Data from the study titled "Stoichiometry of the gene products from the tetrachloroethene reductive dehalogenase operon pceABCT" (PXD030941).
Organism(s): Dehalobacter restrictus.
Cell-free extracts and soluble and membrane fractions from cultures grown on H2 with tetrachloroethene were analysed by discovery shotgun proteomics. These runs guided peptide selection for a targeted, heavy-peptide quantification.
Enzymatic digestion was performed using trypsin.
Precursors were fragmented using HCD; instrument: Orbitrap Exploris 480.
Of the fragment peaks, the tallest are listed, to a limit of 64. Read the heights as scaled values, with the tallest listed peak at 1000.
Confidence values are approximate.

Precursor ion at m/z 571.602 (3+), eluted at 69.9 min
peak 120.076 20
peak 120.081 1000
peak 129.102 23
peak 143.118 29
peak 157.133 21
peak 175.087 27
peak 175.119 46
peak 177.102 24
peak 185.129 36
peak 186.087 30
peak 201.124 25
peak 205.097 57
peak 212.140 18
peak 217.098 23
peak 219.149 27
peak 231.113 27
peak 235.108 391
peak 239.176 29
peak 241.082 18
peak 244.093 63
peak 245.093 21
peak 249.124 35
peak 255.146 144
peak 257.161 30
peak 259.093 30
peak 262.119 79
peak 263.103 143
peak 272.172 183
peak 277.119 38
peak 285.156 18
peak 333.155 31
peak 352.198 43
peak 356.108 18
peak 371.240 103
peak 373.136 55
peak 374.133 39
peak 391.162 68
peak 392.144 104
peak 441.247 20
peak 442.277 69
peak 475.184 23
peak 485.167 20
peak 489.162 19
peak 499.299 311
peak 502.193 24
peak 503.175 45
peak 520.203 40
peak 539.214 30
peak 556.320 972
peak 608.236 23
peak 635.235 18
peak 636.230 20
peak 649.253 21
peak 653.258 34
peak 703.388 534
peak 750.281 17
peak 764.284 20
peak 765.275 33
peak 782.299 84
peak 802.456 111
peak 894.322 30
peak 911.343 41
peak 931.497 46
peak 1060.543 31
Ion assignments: 175.12 = y1 | 272.17 = y2 | 371.24 = y3 | 442.28 = y4 | 499.30 = y5 | 556.32 = y6 | 703.39 = y7 | 352.20 = y7(2+) | 802.46 = y8 | 931.50 = y9 | 1060.54 = y10 | 263.10 = b2 | 392.14 = b3 | 539.21 = b4 | 653.26 = b5 | 782.30 = b6 | 911.34 = b7 | 255.15 = y2-NH3 | 245.09 = b2-H2O | 374.13 = b3-H2O | 636.23 = b5-NH3 | 764.28 = b6-H2O | 765.28 = b6-NH3 | 894.32 = b7-NH3 | 235.11 = a2 | 177.10 = int(FG-CO) | 186.09 = int(GGA) | 205.10 = int(FG) | 241.08 = int(EE-H2O) | 244.09 = int(NE) | 249.12 = int(FE-CO) | 259.09 = int(EE) | 262.12 = int(FN) | 277.12 = int(FE) | 285.16 = int(GGAV) | 333.16 = int(FGGA) | 373.14 = int(NEE) | 391.16 = int(EFN) | 520.20 = int(EFNE) | 120.08 = immonium F
Rank 1: DFEFNEEVFGGAVPR
Confidence: secure
Calculated monoisotopic mass: 1711.7842 Da; Matched intensity: 90%; Bond coverage: 13 of 14; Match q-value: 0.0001; Protein: Elongation factor G (GQ588_08695, A0A857DHC2); Position in protein: 482-496; Species: Dehalobacter restrictus; Neutral mass: 1711.784 Da